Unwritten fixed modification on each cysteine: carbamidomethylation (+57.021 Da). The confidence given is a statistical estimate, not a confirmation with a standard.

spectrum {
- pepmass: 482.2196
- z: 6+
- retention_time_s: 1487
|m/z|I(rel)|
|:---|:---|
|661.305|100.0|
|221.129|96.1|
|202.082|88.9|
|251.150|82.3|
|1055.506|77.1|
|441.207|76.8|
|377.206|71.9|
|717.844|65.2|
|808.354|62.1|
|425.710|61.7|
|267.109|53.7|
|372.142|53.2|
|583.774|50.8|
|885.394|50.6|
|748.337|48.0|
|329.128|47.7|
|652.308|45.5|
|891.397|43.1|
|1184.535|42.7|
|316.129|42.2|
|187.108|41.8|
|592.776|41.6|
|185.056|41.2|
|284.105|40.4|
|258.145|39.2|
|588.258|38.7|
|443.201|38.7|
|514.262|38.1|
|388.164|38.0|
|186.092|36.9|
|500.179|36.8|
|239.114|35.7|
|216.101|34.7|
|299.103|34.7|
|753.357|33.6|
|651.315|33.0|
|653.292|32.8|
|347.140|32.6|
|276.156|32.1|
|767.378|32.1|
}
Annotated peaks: 276.156 (y(2)+ +EK); 377.206 (y(3)+ +T); 514.262 (y(4)+ +H); 651.315 (y(5)+ +H); 748.337 (y(6)+ +N[Ammonia-loss]); 885.394 (y(7)+ +H); 443.201 (y(7)++); 1055.506 (y(9)+ +GL); 1184.535 (y(10)+ +E); 592.776 (y(10)++); 661.305 (y(11)++ +H); 441.207 (y(11)+++); 717.844 (y(12)++ +L); 767.378 (y(13)++ +V); 202.082 (b(2)+ +SN); 388.164 (b(3)+ +W); 258.145 (y(2)-H2O+); 583.774 (y(10)-H2O++); 652.308 (y(11)-H2O++); 185.056 (b(2)-NH3+); 500.179 (b(4)-NH3+); 187.108 (internal SV); 239.114 (internal HT); 251.150 (internal LH); 267.109 (internal HE); 316.129 (internal WE); 329.128 (internal CSV-H2O); 347.140 (internal CSV); 372.142 (internal HN[Ammonia-loss]H)
Assignment: SNWEAGNTFTCSVLHEGLHN[Ammonia-loss]HHTEK (75%) or something else (25%)
Precursor neutral mass: 2887.274 Da

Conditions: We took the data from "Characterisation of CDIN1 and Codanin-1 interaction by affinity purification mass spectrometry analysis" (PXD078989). Sample from Homo sapiens. Recorded for this sample: strain: HUDEP-2. Digestion of the proteins employed trypsin. The peptide ions were fragmented by HCD; the mass spectrometer was Q Exactive.